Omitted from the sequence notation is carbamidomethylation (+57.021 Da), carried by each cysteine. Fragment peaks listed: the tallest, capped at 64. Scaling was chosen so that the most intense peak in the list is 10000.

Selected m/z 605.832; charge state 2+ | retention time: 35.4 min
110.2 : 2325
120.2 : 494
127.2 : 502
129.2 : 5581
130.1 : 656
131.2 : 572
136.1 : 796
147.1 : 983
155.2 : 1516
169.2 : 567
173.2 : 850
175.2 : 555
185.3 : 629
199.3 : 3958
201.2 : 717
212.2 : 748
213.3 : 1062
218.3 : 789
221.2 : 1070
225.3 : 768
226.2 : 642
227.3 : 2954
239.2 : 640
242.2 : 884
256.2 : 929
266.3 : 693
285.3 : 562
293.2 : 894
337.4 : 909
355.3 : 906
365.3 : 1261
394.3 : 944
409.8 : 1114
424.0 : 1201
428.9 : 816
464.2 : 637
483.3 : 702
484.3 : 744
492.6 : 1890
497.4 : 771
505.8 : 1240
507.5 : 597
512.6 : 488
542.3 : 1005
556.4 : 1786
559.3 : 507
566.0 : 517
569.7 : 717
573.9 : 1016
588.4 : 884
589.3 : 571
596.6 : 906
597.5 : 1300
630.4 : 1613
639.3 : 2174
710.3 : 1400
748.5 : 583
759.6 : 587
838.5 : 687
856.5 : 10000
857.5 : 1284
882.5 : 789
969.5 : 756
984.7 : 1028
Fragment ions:
147.1 y1 +K
218.3 y2 +A
365.3 y3 +F
559.3 y5 +GH
630.4 y6 +A
759.6 y7 +E
856.5 y8 +P
428.9 y8(2+)
984.7 y9 +K
227.3 b2 +[+26.0157]-VT
355.3 b3 +K
424.0 b8(2+)
129.2 y1-H2O
201.2 y2-NH3
484.3 y4-H2O
542.3 y5-NH3
838.5 y8-H2O
337.4 b3-H2O
199.3 a2
110.2 imm(H)
120.2 imm(F)
857.5 y8 M+1
Best match: [+26.0157]-VTKPEAGHFAK - tentative, 55%; alternatively another sequence or form - tentative, 45%
Neutral mass: 1209.649 Da

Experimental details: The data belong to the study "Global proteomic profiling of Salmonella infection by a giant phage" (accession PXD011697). The sample: organism: Salmonella enterica serovar Typhimurium; material: cells; medium: M9CA medium with glucose. For digestion, trypsin was used. Instrument | Orbitrap Fusion Lumos. Fragment tolerance: 0.5 m/z.